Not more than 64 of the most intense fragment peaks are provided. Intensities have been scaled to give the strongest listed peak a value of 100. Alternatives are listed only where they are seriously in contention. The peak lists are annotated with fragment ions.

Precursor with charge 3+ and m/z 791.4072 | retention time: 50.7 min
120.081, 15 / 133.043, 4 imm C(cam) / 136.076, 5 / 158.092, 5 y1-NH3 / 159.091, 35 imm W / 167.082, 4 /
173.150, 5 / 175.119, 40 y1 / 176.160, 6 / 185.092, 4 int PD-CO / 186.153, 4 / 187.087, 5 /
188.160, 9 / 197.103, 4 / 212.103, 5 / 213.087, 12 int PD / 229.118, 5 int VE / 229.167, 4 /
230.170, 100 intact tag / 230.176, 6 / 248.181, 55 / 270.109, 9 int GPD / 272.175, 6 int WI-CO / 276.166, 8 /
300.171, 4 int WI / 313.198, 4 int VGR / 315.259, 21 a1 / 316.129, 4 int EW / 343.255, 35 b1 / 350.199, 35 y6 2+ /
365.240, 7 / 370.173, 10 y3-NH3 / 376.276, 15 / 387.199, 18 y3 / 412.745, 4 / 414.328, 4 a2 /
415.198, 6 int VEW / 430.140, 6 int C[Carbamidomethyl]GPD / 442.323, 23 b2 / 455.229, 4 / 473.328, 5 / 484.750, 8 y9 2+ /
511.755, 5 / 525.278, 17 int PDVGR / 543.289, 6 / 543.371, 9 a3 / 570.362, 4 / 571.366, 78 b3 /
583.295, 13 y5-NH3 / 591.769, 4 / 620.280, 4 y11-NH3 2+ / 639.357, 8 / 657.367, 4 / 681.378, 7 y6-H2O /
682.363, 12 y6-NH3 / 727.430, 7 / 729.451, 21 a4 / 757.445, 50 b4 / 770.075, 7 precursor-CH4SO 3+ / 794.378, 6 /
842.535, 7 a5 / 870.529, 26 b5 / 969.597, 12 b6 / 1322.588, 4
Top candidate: [TMT6plex]-LVEWIVM[Oxidation]QC[Carbamidomethyl]GPDVGRPDR - very strong
Formula: C100[13C]4H167N28[15N]O30S2
Observed mass: 2371.200 Da
Order not fixed by the main ion series: M7-C9, G10-D12, V13-R15, P16-D17

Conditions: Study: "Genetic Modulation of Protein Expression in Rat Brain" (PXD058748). Species of origin: Rattus norvegicus. Experimental condition: material: whole brain. Proteins were subjected to digestion with trypsin. Fragmentation by HCD; spectra measured on Orbitrap Fusion.